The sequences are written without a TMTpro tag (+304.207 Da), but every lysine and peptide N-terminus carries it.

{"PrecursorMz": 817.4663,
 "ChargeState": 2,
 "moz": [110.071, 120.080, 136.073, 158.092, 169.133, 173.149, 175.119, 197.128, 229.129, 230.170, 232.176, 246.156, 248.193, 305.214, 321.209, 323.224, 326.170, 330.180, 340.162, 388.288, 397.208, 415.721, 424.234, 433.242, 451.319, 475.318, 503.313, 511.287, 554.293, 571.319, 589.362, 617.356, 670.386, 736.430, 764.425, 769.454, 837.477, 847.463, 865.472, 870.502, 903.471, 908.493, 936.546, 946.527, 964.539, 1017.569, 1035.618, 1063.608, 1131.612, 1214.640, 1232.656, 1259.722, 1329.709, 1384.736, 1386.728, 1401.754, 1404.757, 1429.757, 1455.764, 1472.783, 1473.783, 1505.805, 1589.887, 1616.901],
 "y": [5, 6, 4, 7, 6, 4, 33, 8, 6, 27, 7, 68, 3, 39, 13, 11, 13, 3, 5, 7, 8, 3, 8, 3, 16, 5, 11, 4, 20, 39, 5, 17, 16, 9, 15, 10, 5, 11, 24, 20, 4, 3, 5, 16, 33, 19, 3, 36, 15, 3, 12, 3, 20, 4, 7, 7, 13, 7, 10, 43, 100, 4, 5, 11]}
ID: PTNFTVVPVEAR
ID confidence: 0.99
Modified residues: only the fixed ones
Molecular formula: C68[13C]7H121N17[15N]2O21
Calculated mass: 1632.9160 Da
Mass error: +1.3 ppm
Share of listed intensity explained: 60%
Cleavages seen: 10 of 11
Source protein: Solute carrier family 12 member 7 (Slc12a7, Q9WVL3)
Protein's organism: Mus musculus
Fragment assignments:
* 175.119 = y1 +R
* 246.156 = y2 +A
* 571.319 = y5 +PVE
* 670.386 = y6 +V
* 769.454 = y7 +V
* 870.502 = y8 +T
* 1017.569 = y9 +F
* 1131.612 = y10 +N
* 1232.656 = y11 +T
* 503.313 = b2 +PT
* 617.356 = b3 +N
* 764.425 = b4 +F
* 865.472 = b5 +T
* 964.539 = b6 +V
* 1063.608 = b7 +V
* 1259.722 = b9 +PV
* 158.092 = y1-NH3
* 229.129 = y2-NH3
* 554.293 = y5-NH3
* 1214.640 = y11-H2O
* 847.463 = b5-H2O
* 946.527 = b6-H2O
* 475.318 = a2
* 589.362 = a3
* 736.430 = a4
* 837.477 = a5
* 936.546 = a6
* 1035.618 = a7
* 169.133 = internal-VP-CO
* 197.128 = internal-VP
* 326.170 = internal-PVE
* 397.208 = internal-PVEA
* 120.080 = immonium F
* 305.214 = tag ion

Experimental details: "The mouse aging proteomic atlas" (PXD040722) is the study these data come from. The sample derives from Mus musculus. Recorded for this sample: strain: C57BL/6J; genotype: wild type; mixed in run: ages 6, 15, 24 and 30 months. Enzyme: trypsin. The measurements were made on Orbitrap Fusion Lumos.